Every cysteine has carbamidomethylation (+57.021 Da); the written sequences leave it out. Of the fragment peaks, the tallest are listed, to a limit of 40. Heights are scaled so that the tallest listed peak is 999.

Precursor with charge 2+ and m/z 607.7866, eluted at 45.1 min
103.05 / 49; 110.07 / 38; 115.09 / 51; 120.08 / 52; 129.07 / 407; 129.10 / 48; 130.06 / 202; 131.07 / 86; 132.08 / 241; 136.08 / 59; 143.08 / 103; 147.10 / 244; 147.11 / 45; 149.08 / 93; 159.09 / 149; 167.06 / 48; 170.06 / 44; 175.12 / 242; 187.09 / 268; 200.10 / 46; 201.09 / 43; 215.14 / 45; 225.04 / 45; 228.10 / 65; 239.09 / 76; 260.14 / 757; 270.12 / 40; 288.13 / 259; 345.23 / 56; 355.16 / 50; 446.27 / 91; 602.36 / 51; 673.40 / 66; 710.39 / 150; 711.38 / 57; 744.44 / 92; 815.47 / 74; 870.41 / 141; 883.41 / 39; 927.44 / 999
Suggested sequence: TWGCTYTAVR - 99%
Modified residues: only the fixed ones
Formula: C53H79N15O16S
Intensity explained: 52%
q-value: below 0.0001
Protein's organism: Chlamydomonas reinhardtii
Neutral mass: 1213.559 Da
Order taken from the database: T1-W2, T5-Y6, A8-V9
Identified fragments:
103.05 / 49 "?"; 110.07 / 38 "?"; 115.09 / 51 "?"; 120.08 / 52 "?"; 129.07 / 407 "?"; 129.10 / 48 "?"; 130.06 / 202 "?"; 131.07 / 86 "?"; 132.08 / 241 "?"; 136.08 / 59 "imm. Y"; 143.08 / 103 "?"; 147.10 / 244 "?"; 147.11 / 45 "?"; 149.08 / 93 "?"; 159.09 / 149 "imm. W"; 167.06 / 48 "?"; 170.06 / 44 "?"; 175.12 / 242 "y1"; 187.09 / 268 "?"; 200.10 / 46 "?"; 201.09 / 43 "?"; 215.14 / 45 "?"; 225.04 / 45 "?"; 228.10 / 65 "?"; 239.09 / 76 "?"; 260.14 / 757 "a2"; 270.12 / 40 "b2-H2O"; 288.13 / 259 "b2"; 345.23 / 56 "y3"; 355.16 / 50 "?"; 446.27 / 91 "y4"; 602.36 / 51 "?"; 673.40 / 66 "?"; 710.39 / 150 "y6"; 711.38 / 57 "?"; 744.44 / 92 "?"; 815.47 / 74 "?"; 870.41 / 141 "y7"; 883.41 / 39 "?"; 927.44 / 999 "y8"

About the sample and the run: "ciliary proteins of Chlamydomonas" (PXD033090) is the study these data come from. This sample is of Chlamydomonas reinhardtii origin. Sample conditions: strain: 21gr (CC-1690, mt+); genotype: wild type; material: cilia. Proteins were digested with trypsin. Instrument: Q Exactive HF, HCD.